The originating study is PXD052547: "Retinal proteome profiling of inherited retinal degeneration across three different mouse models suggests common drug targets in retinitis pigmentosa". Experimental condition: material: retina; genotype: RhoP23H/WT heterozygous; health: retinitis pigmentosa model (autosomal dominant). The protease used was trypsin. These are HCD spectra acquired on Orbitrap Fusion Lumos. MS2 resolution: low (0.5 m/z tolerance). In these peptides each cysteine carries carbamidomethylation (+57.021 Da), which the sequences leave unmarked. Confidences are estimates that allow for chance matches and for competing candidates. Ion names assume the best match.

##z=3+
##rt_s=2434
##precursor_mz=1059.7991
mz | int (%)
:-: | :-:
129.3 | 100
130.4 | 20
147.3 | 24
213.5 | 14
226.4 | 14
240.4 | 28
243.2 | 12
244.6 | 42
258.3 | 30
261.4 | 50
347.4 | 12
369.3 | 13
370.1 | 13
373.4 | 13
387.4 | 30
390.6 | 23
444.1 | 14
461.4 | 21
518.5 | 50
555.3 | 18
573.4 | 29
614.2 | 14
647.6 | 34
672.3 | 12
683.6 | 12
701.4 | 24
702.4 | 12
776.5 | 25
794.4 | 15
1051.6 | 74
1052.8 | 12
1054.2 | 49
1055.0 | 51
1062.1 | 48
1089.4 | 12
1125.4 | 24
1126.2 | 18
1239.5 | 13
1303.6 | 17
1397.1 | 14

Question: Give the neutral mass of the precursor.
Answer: (m/z − 1.00728) × 3 = 3176.375 Da.

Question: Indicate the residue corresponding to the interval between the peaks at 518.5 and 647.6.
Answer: Here the gap is 129.1, a match for glutamate (E) with its residue mass of 129.0.

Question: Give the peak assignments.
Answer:
- 147.3: y1
- 261.4: y2
- 461.4: y4
- 518.5: y5
- 647.6: y6
- 776.5: y7
- 1125.4: y21^2
- 1239.5: y23^2
- 258.3: b2
- 387.4: b3
- 573.4: b5
- 129.3: y1-18
- 243.2: y2-18
- 373.4: y3-17
- 240.4: b2-18
- 369.3: b3-18
- 1054.2: p-18^3

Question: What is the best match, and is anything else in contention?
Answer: KEEGEQEVAVDEGSDENKVEAEEEGAENK, probability 99%

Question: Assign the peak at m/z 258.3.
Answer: m/z 258.3: b2, the first 2 residues (KE), charge 1+.

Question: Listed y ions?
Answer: y1, y2, y4, y5, y6, y7, y21 and y23.

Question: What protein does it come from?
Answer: High mobility group nucleosome-binding domain-containing protein 5 (Hmgn5, Q9JL35), residues 363 to 391.

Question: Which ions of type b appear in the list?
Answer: b2, b3 and b5.